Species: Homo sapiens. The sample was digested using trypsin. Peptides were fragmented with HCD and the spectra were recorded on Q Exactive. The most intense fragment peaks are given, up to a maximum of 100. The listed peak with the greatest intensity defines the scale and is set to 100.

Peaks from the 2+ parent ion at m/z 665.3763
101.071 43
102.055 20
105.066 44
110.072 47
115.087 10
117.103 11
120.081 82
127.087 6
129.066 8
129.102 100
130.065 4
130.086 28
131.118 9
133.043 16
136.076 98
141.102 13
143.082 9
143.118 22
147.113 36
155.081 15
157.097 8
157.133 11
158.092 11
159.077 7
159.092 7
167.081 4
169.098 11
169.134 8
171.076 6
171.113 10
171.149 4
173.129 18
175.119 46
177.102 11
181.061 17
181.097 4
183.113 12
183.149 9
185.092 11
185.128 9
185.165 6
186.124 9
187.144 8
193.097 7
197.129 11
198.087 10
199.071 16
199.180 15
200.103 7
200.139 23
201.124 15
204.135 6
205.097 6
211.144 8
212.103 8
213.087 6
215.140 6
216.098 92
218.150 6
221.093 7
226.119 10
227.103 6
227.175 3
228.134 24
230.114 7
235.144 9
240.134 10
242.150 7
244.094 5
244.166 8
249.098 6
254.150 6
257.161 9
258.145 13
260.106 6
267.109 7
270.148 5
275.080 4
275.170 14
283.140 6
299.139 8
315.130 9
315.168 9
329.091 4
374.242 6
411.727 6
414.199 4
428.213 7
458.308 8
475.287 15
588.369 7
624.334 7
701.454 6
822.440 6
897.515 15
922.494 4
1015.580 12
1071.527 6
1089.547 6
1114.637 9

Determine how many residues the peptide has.
Residues: 12.

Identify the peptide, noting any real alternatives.
SQVDAQLLTVQK [0.99]

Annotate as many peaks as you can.
- Imm-Q, 101.071
- y1-H2O, 129.102
- y1-NH3, 130.086
- y1, 147.113
- b2-H2O, 198.087
- b2-NH3, 199.071
- b2, 216.098
- y2-H2O, 257.161
- y2-NH3, 258.145
- y2, 275.170
- b3, 315.168
- y3, 374.242
- y4, 475.287
- y5, 588.369
- y6, 701.454
- y9, 1015.580
- y10, 1114.637

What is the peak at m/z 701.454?
Identity of m/z 701.454: y6 - the last 6 residues (LLTVQK), charge 1+.

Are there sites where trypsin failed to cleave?
None were missed.

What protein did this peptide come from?
E3 ubiquitin-protein ligase BRE1B (RNF40, O75150), residues 819 to 830.